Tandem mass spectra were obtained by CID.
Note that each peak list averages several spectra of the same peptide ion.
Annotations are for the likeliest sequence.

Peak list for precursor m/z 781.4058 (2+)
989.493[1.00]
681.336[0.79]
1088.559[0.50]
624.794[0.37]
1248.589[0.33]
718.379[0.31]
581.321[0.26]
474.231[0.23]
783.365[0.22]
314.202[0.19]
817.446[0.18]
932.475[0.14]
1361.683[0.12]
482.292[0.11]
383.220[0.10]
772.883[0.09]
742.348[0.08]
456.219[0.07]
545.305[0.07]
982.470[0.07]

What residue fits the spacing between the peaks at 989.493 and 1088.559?
The peaks are 99.066 apart, matching valine (V) with residue mass 99.068.

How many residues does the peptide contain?
It contains 14 residues.

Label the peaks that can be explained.
314.202 b(3) | 456.219 b(4)-H2O | 474.231 b(4) | 581.321 y(5) | 624.794 y(11)++ | 681.336 y(12)++ | 718.379 y(6) | 772.883 precursor-NH3++ | 817.446 y(7) | 932.475 y(8) | 989.493 y(9) | 1088.559 y(10) | 1248.589 y(11) | 1361.683 y(12)

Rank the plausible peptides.
TVIC[+57.0215]VGDVHGYITK
Confidence in the match: 0.99

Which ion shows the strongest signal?
Ion: y(9). m/z: 989.493. Corresponds to the last 9 residues (GDVHGYITK), charge 1+.

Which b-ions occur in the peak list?
b3 and b4.

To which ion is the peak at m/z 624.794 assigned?
For m/z 624.794, the assignment is y(11)++: the last 11 residues (CVGDVHGYITK), charge 2+.

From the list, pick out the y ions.
y5, y6, y7, y8, y9, y10, y11 and y12.